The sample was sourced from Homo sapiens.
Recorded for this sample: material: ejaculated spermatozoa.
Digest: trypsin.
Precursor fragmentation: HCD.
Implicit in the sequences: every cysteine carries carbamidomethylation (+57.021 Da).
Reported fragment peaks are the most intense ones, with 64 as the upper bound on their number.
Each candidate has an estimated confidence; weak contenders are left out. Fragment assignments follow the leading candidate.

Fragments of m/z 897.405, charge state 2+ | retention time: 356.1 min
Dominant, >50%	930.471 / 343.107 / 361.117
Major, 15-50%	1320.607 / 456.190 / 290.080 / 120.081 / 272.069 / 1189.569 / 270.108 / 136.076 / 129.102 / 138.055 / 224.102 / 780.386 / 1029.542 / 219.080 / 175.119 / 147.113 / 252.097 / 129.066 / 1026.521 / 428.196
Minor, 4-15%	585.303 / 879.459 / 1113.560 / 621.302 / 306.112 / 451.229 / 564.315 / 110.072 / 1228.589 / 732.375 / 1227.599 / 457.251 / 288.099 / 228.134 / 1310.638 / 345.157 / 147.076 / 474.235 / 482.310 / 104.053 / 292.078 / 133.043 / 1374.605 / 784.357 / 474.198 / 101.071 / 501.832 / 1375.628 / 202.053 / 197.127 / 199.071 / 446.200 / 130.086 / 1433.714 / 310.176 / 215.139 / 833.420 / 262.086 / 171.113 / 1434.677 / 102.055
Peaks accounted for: y_7 930.471 | b_3-H2O 343.107 | b_3 361.117 | y_10 1320.607 | b_4-H2O 456.190 | b_2 290.080 | F immonium 120.081 | b_2-H2O 272.069 | y_9 1189.569 | Y immonium 136.076 | y_1-H2O 129.102 | y_8 1029.542 | y_1 147.113 | y_4 585.303 | int(PTFQF) 621.302 | y_5 732.375 | int(CAI) 345.157 | int(PTFQ) 474.235 | M immonium 104.053 | int(MC) 292.078 | C(cam) immonium 133.043 | b_4 474.198 | Q immonium 101.071 | int(VP) 197.127 | y_1-NH3 130.086 | y_2 310.176 | y_6 833.420 | a_2 262.086 | a_1 102.055
Suggested sequence: ECAIMCVPTFQFYK
Reliability: 0.99
Alternatives: n/a
Molecular formula: C81H120N18O22S3
Theoretical neutral mass: 1792.7987 Da
Backbone bonds with an ion: 11 of 13
Source protein: Thioredoxin domain-containing protein 2 (TXNDC2, Q86VQ3)
Position in protein: 516-529
Taxon: Homo sapiens
Order taken from the database: E1-C2, Q11-F12